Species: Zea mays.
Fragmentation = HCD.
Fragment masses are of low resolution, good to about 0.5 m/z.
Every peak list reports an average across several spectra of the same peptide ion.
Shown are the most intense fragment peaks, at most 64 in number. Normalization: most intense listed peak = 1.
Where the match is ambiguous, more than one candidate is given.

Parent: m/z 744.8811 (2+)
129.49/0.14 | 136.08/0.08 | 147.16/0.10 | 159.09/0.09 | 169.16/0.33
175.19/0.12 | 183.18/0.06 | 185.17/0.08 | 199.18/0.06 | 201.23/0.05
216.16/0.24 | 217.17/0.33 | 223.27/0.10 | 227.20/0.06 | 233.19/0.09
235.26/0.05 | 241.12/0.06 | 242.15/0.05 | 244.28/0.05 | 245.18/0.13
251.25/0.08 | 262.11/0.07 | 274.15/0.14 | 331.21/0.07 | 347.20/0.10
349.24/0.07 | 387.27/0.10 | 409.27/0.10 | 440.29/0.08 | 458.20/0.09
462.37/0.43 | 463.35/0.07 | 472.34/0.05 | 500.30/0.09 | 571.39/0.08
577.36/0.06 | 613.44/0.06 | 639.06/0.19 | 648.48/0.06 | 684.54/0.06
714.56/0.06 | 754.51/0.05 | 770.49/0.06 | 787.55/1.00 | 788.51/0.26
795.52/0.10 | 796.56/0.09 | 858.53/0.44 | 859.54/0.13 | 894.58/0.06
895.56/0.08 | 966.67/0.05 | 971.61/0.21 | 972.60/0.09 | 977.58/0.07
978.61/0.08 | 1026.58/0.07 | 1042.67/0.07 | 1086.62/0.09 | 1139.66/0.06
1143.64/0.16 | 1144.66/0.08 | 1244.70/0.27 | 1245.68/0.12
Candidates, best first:
* LMTGDLAPLDGMVR (99%)
Theoretical neutral mass: 1487.7476 Da
Share of listed intensity explained: 58%
Order taken from the database: L1-M2, P8-L9, G11-M12
Peak identities:
787.55 y7
858.53 y8
462.37 y4
217.17 a2
1244.70 y12
788.51 y7+i
971.61 y9
1143.64 y11
274.15 y2
859.54 y8+i
245.18 b2
1245.68 y12+i
175.19 y1
387.27 y3-H2O
500.30 b5-H2O
972.60 y9+i
1086.62 y10
895.56 b9-NH3
1144.66 y11+i
463.35 y4+i
227.20 b2-H2O
894.58 b9-H2O
577.36 y5
684.54 b7-H2O
770.49 y7-NH3
613.44 b6-H2O